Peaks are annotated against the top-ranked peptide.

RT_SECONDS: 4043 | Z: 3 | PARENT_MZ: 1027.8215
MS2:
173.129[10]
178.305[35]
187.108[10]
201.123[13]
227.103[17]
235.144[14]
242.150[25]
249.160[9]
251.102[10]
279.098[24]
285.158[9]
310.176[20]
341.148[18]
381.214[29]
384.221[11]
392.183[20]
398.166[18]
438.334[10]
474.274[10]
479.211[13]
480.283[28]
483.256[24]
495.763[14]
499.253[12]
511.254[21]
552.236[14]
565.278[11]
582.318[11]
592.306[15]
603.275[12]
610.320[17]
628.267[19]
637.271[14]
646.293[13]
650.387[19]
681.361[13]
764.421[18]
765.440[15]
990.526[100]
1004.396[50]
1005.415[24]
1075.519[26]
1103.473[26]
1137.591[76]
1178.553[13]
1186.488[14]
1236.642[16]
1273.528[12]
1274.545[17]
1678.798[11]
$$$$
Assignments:
310.176: y(2)
381.214: y(3)
480.283: y(4)
650.387: y(6)
764.421: y(7)
990.526: y(9)
495.763: y(9)++
1137.591: y(10)
1236.642: y(11)
610.320: y(11)-NH3++
1273.528: b(12)-H2O
285.158: int. NGL
341.148: int. PEN
392.183: int. LYD
398.166: int. PENG
511.254: int. PENGL
Shortlist:
1) LEEQM[Oxidation]GGDNVTTLYDYVFPENGLVAYK (prob. 90%)
Theoretical neutral mass: 3080.4325 Da | Backbone bonds with an ion: 8 of 26 | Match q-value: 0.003 | Neutral mass: 3080.443 Da | Residues whose order the peaks leave open: L1-Y16, P19-E20, G22-L23, Y26-K27

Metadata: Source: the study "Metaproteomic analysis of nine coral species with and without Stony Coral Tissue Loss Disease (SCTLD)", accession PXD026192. Conditions of this sample: organism: Pseudodiploria strigosa; material: coral nubbin (tissue with skeleton). The enzyme used for digestion was trypsin. The data come from Orbitrap Fusion Lumos.